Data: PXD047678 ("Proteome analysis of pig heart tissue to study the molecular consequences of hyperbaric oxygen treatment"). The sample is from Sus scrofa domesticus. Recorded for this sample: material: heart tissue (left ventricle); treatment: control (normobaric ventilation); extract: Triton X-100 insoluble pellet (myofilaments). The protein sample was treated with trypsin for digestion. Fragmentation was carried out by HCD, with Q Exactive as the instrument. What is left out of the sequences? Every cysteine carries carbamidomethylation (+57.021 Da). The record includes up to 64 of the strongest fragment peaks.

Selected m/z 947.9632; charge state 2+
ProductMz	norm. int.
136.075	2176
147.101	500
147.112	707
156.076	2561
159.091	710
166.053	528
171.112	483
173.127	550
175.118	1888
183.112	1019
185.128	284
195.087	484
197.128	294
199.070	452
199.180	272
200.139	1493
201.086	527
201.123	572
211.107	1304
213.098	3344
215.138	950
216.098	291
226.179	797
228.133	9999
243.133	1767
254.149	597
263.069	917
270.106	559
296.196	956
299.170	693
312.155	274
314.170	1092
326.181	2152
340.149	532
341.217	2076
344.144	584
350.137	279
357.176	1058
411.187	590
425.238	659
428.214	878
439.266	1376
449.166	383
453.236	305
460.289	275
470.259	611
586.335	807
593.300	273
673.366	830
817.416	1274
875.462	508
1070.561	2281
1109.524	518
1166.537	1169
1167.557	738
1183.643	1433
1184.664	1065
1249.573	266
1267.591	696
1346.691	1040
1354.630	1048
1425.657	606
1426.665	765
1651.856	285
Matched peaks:
m/z 156.076: y(1)+
m/z 213.098: y(2)+
m/z 326.181: y(3)+
m/z 439.266: y(4)+
m/z 586.335: y(5)+
m/z 673.366: y(6)+
m/z 817.416: y(8)+
m/z 1109.524: y(10)+
m/z 1166.537: y(11)+
m/z 1267.591: y(12)+
m/z 1354.630: y(13)+
m/z 1425.657: y(14)+
m/z 228.133: b(2)+
m/z 341.217: b(3)+
m/z 470.259: b(4)+
m/z 195.087: y(2)-H2O+
m/z 1249.573: y(12)-H2O+
m/z 211.107: b(2)-NH3+
m/z 453.236: b(4)-NH3+
m/z 200.139: a(2)+
m/z 171.112: int LG
m/z 201.086: int EA
m/z 215.138: int LE-CO
m/z 243.133: int LE
m/z 314.170: int LEA
m/z 357.176: int NLE
m/z 428.214: int NLEA
m/z 136.075: Imm-Y
m/z 1426.665: y(14)+ 13C
Top candidate: LNLEASTGYEGSSFLLGH (prob. 0.99)
Mods: none | Elemental formula: C84H127N21O29 | Error: +0.5 ppm | Backbone bonds with an ion: 14 of 17 | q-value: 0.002 | Protein's organism: Sus scrofa | Observed mass: 1893.912 Da | Cleavage: one end was not made by the enzyme